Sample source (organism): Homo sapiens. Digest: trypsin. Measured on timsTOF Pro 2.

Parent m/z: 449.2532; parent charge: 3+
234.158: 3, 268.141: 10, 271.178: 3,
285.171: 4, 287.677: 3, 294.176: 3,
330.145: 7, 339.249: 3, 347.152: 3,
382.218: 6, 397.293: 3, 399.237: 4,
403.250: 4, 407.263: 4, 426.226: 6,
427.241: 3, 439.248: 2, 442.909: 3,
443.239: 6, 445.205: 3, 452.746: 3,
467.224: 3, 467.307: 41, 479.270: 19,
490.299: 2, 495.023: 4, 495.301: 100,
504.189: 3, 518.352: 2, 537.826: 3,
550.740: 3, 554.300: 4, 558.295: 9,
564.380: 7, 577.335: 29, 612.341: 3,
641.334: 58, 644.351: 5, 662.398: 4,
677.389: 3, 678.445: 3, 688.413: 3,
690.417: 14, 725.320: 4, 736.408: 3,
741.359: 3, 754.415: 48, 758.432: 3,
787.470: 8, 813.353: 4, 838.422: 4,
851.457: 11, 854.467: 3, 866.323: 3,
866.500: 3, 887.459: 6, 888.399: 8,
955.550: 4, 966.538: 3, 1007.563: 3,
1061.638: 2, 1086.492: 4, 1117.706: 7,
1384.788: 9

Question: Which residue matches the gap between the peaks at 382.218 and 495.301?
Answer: Spacing 113.083 -> leucine or isoleucine (L/I), residue mass 113.084.

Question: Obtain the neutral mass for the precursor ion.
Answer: 1344.738 Da. Working: subtract the proton mass 1.00728 from the m/z, then multiply by 3.

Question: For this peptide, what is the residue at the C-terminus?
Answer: Lysine, K.

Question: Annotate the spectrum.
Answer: [(294.176, "y2"), (407.263, "y3"), (554.300, "y4"), (641.334, "y5"), (754.415, "y6"), (851.457, "y7"), (285.171, "b2"), (382.218, "b3"), (495.301, "b4"), (490.299, "y4-CH4SO"), (577.335, "y5-CH4SO"), (690.417, "y6-CH4SO"), (736.408, "y6-H2O"), (787.470, "y7-CH4SO"), (268.141, "b2-NH3"), (287.677, "b5-H2O 2+"), (688.413, "b6-NH3"), (467.307, "a4"), (558.295, "internal-PLSM[Oxidation]I")]

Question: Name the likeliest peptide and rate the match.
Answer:
1) QRPIPLSM[Oxidation]IFK (confidence 90%)